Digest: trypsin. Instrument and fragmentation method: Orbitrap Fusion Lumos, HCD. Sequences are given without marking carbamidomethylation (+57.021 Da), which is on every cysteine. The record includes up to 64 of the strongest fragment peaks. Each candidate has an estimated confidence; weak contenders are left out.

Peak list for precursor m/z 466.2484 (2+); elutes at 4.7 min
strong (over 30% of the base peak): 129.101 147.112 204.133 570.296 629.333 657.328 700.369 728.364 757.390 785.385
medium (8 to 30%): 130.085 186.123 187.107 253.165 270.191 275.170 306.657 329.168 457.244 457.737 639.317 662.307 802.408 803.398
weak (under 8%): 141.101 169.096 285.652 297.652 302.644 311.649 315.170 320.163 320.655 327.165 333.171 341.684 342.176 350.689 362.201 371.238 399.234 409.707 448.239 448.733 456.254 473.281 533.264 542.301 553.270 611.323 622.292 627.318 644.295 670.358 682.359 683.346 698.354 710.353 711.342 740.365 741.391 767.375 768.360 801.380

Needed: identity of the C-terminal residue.
Lysine, written K.

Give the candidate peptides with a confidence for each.
LREGNSAGK
P(correct): 99%

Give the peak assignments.
129.101  y1-H2O
130.085  y1-NH3
147.112  y1
186.123  y2-H2O
187.107  y2-NH3
204.133  y2
253.165  b2-NH3
270.191  b2
275.170  y3
285.652  b5++
320.163  b6-H2O++
320.655  b6-NH3++
329.168  b6++
362.201  y4
371.238  a3
399.234  b3
409.707  y8++
456.254  b4
457.244  parent-H2O++
457.737  parent-NH3++
533.264  y6
542.301  a5
553.270  b5-NH3
570.296  b5
629.333  a6
639.317  b6-H2O
644.295  y7-H2O
657.328  b6
662.307  y7
700.369  a7
710.353  b7-H2O
711.342  b7-NH3
728.364  b7
757.390  a8
767.375  b8-H2O
768.360  b8-NH3
785.385  b8
801.380  y8-NH3